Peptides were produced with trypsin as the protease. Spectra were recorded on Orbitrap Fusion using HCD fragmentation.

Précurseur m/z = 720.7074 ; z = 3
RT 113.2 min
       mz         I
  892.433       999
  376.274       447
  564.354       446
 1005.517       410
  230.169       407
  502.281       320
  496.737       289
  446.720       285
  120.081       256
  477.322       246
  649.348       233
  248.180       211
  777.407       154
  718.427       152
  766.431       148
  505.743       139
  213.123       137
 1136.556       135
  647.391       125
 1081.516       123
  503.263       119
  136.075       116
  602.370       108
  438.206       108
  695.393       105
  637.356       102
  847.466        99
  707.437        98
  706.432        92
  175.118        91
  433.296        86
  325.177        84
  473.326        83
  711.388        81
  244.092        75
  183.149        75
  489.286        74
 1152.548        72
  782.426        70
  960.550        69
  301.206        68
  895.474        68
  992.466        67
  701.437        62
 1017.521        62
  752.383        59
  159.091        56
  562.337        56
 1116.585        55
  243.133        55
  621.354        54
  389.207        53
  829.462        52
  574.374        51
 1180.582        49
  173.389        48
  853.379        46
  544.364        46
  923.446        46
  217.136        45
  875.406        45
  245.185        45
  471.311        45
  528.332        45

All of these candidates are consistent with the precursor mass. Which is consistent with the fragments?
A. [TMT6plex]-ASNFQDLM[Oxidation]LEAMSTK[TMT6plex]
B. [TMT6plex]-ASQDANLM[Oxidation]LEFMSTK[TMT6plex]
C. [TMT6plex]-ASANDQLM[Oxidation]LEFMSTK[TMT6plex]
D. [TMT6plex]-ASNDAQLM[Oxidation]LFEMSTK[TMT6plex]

Pick A, [TMT6plex]-ASNFQDLM[Oxidation]LEAMSTK[TMT6plex]. Count of matched b and y ions: 13 for A, 5 for B, 5 for C and 6 for D.

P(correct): 0.95
Fragment matches: 892.43 b6+, 376.27 y1+, 564.35 y3+, 1005.52 b7+, 230.17 whole tag, 502.28 b3+, 120.08 Imm-F, 477.32 y2+, 649.35 b4+, 777.41 b5+, 766.43 y5+, 695.39 y4+, 244.09 int QD, 1152.55 b8+, 301.21 b1+, 895.47 y6+, 243.13 int LE, 621.35 a4+, 875.41 b6-NH3+